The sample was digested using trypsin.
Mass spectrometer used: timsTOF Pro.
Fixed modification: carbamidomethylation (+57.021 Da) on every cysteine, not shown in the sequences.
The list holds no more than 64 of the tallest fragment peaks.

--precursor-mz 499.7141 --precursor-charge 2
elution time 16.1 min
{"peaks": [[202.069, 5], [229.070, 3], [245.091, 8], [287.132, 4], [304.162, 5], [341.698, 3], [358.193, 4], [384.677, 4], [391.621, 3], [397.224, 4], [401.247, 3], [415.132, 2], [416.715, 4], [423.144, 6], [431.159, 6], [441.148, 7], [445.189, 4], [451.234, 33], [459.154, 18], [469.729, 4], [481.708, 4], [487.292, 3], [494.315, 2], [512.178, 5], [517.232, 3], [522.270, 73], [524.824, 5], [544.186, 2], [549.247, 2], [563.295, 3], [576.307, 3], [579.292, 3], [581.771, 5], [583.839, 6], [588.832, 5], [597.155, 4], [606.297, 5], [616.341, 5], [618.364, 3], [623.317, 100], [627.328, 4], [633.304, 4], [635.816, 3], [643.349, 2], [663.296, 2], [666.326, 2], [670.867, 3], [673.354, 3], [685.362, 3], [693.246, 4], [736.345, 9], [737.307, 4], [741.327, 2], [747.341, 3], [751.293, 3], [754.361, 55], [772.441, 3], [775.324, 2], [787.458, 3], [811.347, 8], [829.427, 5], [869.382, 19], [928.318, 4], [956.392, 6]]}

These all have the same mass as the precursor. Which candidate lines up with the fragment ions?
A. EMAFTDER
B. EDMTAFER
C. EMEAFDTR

Answer: B
The b and y ions that match come to 2 for A, 6 for B and 1 for C.

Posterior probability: 0.99
Peak identities: 287.132: y2-NH3+; 304.162: y2+; 451.234: y3+; 459.154: b4-H2O+; 522.270: y4+; 606.297: y5-NH3+; 623.317: y5+; 736.345: y6-H2O+; 754.361: y6+; 869.382: y7+